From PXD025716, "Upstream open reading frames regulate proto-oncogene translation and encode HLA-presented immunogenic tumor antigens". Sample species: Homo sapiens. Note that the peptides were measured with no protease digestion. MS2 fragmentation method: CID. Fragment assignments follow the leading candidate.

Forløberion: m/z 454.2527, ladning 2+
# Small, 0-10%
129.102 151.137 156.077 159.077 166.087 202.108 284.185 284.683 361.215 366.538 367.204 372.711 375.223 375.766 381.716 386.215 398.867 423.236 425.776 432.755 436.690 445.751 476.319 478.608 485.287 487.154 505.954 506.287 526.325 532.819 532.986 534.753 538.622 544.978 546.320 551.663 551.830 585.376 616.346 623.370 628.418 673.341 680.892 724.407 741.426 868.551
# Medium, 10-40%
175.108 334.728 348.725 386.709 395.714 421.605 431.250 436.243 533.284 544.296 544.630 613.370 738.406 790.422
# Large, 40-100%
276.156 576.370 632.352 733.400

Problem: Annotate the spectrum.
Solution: 175.108 = y2, 276.156 = y3, 375.223 = y4, 386.215 = b4, 533.284 = b5, 632.352 = b6, 733.400 = b7, 367.204 = b7(2+), 790.422 = b8, 395.714 = b8(2+), 386.709 = b8-H2O(2+), 159.077 = internal AS

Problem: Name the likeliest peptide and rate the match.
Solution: {"ARASFVTGV": "99%"}